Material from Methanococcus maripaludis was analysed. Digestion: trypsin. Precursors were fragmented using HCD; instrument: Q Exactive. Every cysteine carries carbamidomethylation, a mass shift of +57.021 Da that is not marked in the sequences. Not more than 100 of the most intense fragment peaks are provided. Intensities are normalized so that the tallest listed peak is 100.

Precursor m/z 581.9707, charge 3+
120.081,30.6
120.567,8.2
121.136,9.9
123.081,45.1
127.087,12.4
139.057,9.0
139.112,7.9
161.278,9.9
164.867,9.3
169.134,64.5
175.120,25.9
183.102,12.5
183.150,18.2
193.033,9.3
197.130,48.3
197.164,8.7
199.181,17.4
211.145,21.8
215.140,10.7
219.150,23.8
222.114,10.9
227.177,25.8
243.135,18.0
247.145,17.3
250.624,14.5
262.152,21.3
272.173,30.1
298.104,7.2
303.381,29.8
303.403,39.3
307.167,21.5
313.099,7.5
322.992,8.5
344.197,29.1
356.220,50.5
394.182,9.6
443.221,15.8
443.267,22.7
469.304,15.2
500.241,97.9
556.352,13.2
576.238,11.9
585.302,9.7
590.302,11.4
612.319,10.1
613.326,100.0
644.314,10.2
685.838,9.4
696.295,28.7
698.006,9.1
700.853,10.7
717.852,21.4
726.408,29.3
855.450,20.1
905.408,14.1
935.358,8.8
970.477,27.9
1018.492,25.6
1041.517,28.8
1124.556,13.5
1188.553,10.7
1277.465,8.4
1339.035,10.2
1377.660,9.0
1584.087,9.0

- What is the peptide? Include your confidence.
  IPVFVM[Oxidation]ADEILGHMR
Certainty: almost certain, 99%

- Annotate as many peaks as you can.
  120.081 (imm(F)) | 169.134 (int. PV-28) | 175.120 (y1) | 183.150 (a2) | 197.130 (int. PV) | 199.181 (int. IL-28) | 211.145 (b2) | 215.140 (int. EI-28) | 219.150 (int. VF-28) | 222.114 (y3^2) | 227.177 (int. IL) | 243.135 (int. EI) | 247.145 (int. VF) | 250.624 (y4^2) | 307.167 (y5^2) | 344.197 (int. PVF) | 356.220 (int. EIL) | 394.182 (int. FVM[Oxidation]) | 443.221 (y3) | 443.267 (int. PVFV) | 500.241 (y4) | 556.352 (b5) | 590.302 (int. PVFVM[Oxidation]) | 612.319 (y11-64^2) | 613.326 (y5) | 644.314 (y11^2) | 717.852 (y12^2) | 726.408 (y6) | 855.450 (y7) | 970.477 (y8) | 1018.492 (b9) | 1041.517 (y9) | 1124.556 (y10-64) | 1188.553 (y10)